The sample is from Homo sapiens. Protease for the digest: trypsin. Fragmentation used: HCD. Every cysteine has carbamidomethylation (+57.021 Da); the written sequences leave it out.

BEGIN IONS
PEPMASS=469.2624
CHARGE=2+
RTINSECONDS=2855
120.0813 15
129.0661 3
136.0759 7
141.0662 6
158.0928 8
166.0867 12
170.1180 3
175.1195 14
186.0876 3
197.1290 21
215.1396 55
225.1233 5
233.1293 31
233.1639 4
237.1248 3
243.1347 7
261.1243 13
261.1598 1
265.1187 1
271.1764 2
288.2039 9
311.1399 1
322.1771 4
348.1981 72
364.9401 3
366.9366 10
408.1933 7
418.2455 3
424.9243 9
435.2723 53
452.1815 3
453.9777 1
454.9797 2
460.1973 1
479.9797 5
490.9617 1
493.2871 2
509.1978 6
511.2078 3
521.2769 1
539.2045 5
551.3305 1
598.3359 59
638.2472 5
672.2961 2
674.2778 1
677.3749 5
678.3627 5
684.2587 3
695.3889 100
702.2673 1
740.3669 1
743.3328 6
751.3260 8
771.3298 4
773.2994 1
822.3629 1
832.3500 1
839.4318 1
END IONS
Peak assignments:
y1 175.1195
y2 288.2039
y3 435.2723
y4 598.3359
y5 695.3889
y5²⁺ 348.1981
b2 243.1347
y1-NH3 158.0928
y2-NH3 271.1764
y3-NH3 418.2455
y5-NH3 678.3627
b2-H2O 225.1233
b3-H2O 322.1771
a2 215.1396
int. PY-CO 233.1293
int. FI-CO 233.1639
int. PY 261.1243
int. FI 261.1598
int. YF 311.1399
int. PYF 408.1933
int. LPYF 521.2769
immonium F 120.0813
immonium Y 136.0759
Matches:
1. Q[Deamidated]LPYFIR | firm, 99%
PTMs: deamidation on Q1 | Calculated monoisotopic mass: 936.5069 Da | Explained intensity: 76% | Bonds covered: 5 of 6 | From protein: DNA-directed RNA polymerase III subunit RPC7-like (POLR3GL, Q9BT43) | Location: 73-79 | Organism: Homo sapiens